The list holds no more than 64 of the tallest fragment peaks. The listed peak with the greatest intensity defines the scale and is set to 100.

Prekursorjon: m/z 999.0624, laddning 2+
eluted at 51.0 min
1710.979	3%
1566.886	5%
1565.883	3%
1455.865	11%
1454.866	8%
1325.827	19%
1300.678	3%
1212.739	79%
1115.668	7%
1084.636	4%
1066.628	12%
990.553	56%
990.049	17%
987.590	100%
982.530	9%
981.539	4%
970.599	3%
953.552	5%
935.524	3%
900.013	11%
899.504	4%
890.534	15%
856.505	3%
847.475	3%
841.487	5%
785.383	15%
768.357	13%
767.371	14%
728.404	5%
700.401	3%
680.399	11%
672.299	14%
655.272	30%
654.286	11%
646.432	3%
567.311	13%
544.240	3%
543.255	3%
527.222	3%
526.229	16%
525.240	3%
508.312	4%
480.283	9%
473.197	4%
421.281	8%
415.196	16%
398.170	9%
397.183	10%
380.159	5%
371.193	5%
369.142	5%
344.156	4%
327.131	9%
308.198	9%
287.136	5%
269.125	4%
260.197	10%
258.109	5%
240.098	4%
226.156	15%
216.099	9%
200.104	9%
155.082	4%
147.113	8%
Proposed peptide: QASQQELPKPPILSGYLK (near certain)
Mods: none; Elemental formula: C91H149N23O27; Share of listed intensity explained: 87%; Cleavages seen: 14 of 17; Protein: PH domain-containing protein DDB_G0275795 (DDB_G0275795, Q1ZXL0); Protein positions: 115-132; Taxon: Dictyostelium discoideum; Measured neutral mass: 1996.110 Da
Marked peaks:
1710.979	3% y15+
1566.886	5% y14-NH3+ M+1
1565.883	3% y14-NH3+
1455.865	11% y13+ M+1
1454.866	8% y13+
1325.827	19% y12+
1300.678	3% b12-NH3+
1212.739	79% y11+
1115.668	7% y10+
1084.636	4% none
1066.628	12% none
990.553	56% precursor-NH3++
990.049	17% precursor-H2O++
987.590	100% y9+
982.530	9% none
981.539	4% none
970.599	3% none
953.552	5% none
935.524	3% none
900.013	11% none
899.504	4% y16++
890.534	15% y8+
856.505	3% none
847.475	3% y15-NH3++
841.487	5% none
785.383	15% b7+
768.357	13% b7-NH3+
767.371	14% b7-H2O+
728.404	5% none
700.401	3% none
680.399	11% y6+
672.299	14% b6+
655.272	30% b6-NH3+
654.286	11% b6-H2O+
646.432	3% internal PKPPIL
567.311	13% y5+
544.240	3% none
543.255	3% b5+
527.222	3% none
526.229	16% b5-NH3+
525.240	3% b5-H2O+
508.312	4% internal PPILS
480.283	9% y4+
473.197	4% internal SQQE
421.281	8% internal PPIL
415.196	16% b4+
398.170	9% b4-NH3+
397.183	10% b4-H2O+
380.159	5% none
371.193	5% internal QEL
369.142	5% none
344.156	4% internal SQQ
327.131	9% none
308.198	9% internal PPI
287.136	5% b3+
269.125	4% b3-H2O+
260.197	10% y2+
258.109	5% internal QE
240.098	4% internal QE-H2O
226.156	15% internal PK
216.099	9% internal SQ
200.104	9% b2+
155.082	4% none
147.113	8% y1+

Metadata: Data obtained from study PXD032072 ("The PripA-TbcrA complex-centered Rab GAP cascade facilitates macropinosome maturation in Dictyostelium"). Organism: Dictyostelium discoideum. The study identifies the PripA-TbcrA complex acting as a Rab GAP cascade during macropinosome maturation in Dictyostelium. Proteins bound to PripA-GFP were pulled down with anti-GFP beads, separated by SDS-PAGE, and each lane was cut into three slices for LC-MS/MS. Anti-GFP immunoprecipitation from cell lysates, SDS-PAGE, lane cut into three slices, in-gel trypsin digestion; Easy-nLC1000 C18 120 min gradient, Q Exactive top-15 DDA HCD. Proteins were digested with trypsin. Instrument: Q Exactive; fragmentation: HCD.